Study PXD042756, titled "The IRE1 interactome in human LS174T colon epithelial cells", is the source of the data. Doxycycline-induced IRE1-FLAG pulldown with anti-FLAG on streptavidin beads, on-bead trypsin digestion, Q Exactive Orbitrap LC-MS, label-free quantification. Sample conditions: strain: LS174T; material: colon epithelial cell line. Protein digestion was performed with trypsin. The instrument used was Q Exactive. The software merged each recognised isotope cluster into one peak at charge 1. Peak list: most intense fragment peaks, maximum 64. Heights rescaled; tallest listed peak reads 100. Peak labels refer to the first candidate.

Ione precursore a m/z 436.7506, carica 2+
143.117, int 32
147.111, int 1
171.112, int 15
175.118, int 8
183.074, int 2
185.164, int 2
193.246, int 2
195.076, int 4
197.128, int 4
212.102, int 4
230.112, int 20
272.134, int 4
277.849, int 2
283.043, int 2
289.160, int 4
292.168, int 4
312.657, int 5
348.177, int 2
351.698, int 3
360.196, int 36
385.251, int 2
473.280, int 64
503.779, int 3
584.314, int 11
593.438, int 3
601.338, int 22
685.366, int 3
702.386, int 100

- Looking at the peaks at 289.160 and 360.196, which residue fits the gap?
  The step is 71.036; alanine (A) has residue mass 71.037 and matches it.

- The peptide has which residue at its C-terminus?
  It is arginine (R).

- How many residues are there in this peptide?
  The peptide has 8 residues.

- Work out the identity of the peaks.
  143.117 (a2); 171.112 (b2); 175.118 (y1); 212.102 (internal-TQ-H2O); 230.112 (internal-TQ); 272.134 (y2-NH3); 289.160 (y2); 351.698 (y6 2+); 360.196 (y3); 473.280 (y4); 584.314 (y5-NH3); 601.338 (y5); 702.386 (y6)

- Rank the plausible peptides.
  1. AVTQLANR (99%)

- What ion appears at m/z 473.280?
  Assignment for m/z 473.280: y4, i.e. the last 4 residues (LANR), charge 1+.

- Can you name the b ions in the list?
  b2.

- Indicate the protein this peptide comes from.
  T-complex protein 1 subunit beta (CCT2, P78371), residues 420 to 427.